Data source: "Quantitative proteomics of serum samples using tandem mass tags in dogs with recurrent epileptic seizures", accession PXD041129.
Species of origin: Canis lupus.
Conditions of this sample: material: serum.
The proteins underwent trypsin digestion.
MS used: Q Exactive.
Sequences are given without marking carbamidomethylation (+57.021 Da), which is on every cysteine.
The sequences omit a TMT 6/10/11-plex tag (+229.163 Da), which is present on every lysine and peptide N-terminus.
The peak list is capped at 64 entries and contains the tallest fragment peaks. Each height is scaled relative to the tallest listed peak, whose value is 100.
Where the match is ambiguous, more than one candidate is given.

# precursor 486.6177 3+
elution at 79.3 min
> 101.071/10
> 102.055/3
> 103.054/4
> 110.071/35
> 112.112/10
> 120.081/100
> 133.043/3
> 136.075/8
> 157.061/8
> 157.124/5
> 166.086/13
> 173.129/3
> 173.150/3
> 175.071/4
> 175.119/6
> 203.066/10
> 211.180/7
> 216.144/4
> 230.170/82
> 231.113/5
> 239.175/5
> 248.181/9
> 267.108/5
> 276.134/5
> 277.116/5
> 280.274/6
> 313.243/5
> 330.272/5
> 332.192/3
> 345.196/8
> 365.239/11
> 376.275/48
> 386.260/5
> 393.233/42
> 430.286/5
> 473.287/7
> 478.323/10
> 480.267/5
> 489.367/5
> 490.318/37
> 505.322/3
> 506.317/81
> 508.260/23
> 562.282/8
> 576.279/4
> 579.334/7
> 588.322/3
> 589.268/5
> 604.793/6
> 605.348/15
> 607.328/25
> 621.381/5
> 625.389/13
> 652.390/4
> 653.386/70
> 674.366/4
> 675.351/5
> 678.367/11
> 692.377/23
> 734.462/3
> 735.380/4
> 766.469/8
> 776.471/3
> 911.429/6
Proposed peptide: YLFLSDNK (confident)
Elemental formula: C63[13C]8H110N12[15N]2O18 | Monoisotopic mass: 1456.8332 Da | Precursor mass error: -1.3 ppm | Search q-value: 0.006
Annotated peaks:
> 101.071/10 (n/a)
> 102.055/3 (n/a)
> 103.054/4 (n/a)
> 110.071/35 (n/a)
> 112.112/10 (n/a)
> 120.081/100 (imm(F))
> 133.043/3 (n/a)
> 136.075/8 (imm(Y))
> 157.061/8 (n/a)
> 157.124/5 (n/a)
> 166.086/13 (n/a)
> 173.129/3 (n/a)
> 173.150/3 (n/a)
> 175.071/4 (SD-CO internal)
> 175.119/6 (n/a)
> 203.066/10 (SD internal)
> 211.180/7 (n/a)
> 216.144/4 (n/a)
> 230.170/82 (tag ion)
> 231.113/5 (n/a)
> 239.175/5 (n/a)
> 248.181/9 (n/a)
> 267.108/5 (n/a)
> 276.134/5 (n/a)
> 277.116/5 (n/a)
> 280.274/6 (n/a)
> 313.243/5 (n/a)
> 330.272/5 (n/a)
> 332.192/3 (n/a)
> 345.196/8 (n/a)
> 365.239/11 (a1+)
> 376.275/48 (y1+)
> 386.260/5 (n/a)
> 393.233/42 (b1+)
> 430.286/5 (n/a)
> 473.287/7 (y2-NH3+)
> 478.323/10 (a2+)
> 480.267/5 (n/a)
> 489.367/5 (n/a)
> 490.318/37 (y2+)
> 505.322/3 (n/a)
> 506.317/81 (b2+)
> 508.260/23 (n/a)
> 562.282/8 (n/a)
> 576.279/4 (n/a)
> 579.334/7 (n/a)
> 588.322/3 (y3-NH3+)
> 589.268/5 (n/a)
> 604.793/6 (n/a)
> 605.348/15 (y3+)
> 607.328/25 (n/a)
> 621.381/5 (n/a)
> 625.389/13 (a3+)
> 652.390/4 (n/a)
> 653.386/70 (b3+)
> 674.366/4 (y4-H2O+)
> 675.351/5 (y4-NH3+)
> 678.367/11 (n/a)
> 692.377/23 (y4+)
> 734.462/3 (n/a)
> 735.380/4 (n/a)
> 766.469/8 (b4+)
> 776.471/3 (n/a)
> 911.429/6 (n/a)